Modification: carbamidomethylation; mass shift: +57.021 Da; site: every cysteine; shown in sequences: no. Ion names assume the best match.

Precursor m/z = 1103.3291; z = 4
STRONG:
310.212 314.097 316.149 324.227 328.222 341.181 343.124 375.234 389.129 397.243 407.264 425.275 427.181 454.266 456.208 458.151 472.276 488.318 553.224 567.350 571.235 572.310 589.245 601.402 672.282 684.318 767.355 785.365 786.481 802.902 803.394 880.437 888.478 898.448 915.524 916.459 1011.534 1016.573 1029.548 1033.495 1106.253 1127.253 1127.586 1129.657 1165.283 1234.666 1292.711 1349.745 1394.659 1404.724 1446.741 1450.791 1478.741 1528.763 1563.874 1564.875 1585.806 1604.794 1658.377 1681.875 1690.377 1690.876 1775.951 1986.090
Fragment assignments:
375.234: y3
488.318: y4
601.402: y5
786.481: y7
915.524: y8
1016.573: y9
1129.657: y10
1292.711: y11
1349.745: y12
1450.791: y13
1563.874: y14
1775.951: y16
888.478: y16++
1986.090: y18
1404.724: y25++
310.212: internal ITL-H2O
324.227: internal LIP
328.222: internal ITL
425.275: internal TLIP
1564.875: y14 isotope
Peptide: KGYNGSITLIPILTMPEDDKTHPIPDLTGYITEGQIILSR
Confidence: fairly high
PTMs: none | Theoretical neutral mass: 4409.3192 Da | Error: -7.2 ppm | Intensity explained: 41% | Bonds covered: 14 of 39 | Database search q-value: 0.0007 | Protein match: V-type ATP synthase beta chain (atpB, L7VP93) | Location: 292-331 | Taxon: Thermoclostridium stercorarium | Stretches of unproven order: K1-M15, P16-H22, P23-I24, P25-D26, G34-Q35, L38-R40

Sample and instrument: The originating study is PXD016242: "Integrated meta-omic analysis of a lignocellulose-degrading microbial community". The sample: organism: SEM1b microbial consortium (Ruminiclostridium thermocellum, Coprothermobacter proteolyticus, Methanothermobacter thermautotrophicus and others); material: cells from culture; medium: spruce cellulose medium; time: 18 h. The digesting enzyme was trypsin. The measurements used Q Exactive as the mass spectrometer and HCD for fragmentation.